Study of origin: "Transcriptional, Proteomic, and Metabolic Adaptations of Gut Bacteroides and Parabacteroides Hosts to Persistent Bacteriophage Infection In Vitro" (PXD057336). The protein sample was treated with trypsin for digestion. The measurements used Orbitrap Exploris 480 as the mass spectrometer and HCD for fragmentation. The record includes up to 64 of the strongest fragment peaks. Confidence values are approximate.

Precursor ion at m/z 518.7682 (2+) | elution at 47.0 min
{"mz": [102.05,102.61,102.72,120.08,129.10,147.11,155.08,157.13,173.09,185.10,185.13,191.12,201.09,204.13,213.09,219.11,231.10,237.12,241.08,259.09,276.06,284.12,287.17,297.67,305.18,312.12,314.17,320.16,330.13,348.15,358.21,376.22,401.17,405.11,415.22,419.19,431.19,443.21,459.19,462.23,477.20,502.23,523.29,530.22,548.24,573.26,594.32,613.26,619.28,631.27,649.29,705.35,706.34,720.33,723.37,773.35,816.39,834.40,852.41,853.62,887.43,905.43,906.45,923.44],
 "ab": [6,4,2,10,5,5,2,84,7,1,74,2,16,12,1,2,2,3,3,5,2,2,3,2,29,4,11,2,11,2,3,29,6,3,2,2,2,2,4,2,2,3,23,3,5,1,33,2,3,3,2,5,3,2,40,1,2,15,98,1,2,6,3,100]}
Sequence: IAEEAFATGK, probability 99%
Modified residues: none
Formula: C46H73N11O16
Calculated monoisotopic mass: 1035.5237 Da
Precursor error: -1.8 ppm
Matched intensity: 92%
Bonds covered: 9 of 9
Observed mass: 1035.522 Da
Order taken from the database: none
What each peak is: immonium E (102.05); immonium F (120.08); y(1)-H2O (129.10); y(1) (147.11); internal-AT-H2O (155.08); a(2) (157.13); internal-AT (173.09); b(2) (185.13); internal-AE (201.09); y(2) (204.13); internal-AF (219.11); internal-EE-CO (231.10); internal-EE-H2O (241.08); internal-EE (259.09); y(3)-H2O (287.17); y(6)^2 (297.67); y(3) (305.18); internal-AEE-H2O (312.12); b(3) (314.17); internal-FAT (320.16); internal-AEE (330.13); internal-EAF (348.15); y(4)-H2O (358.21); y(4) (376.22); internal-AEEA (401.17); a(4) (415.22); internal-EAFA (419.19); b(4) (443.21); y(9)^2 (462.23); internal-EEAF (477.20); y(5) (523.29); y(6) (594.32); y(7)-H2O (705.35); y(7)-NH3 (706.34); y(7) (723.37); y(8)-H2O (834.40); y(8) (852.41); y(9)-H2O (905.43); y(9) (923.44)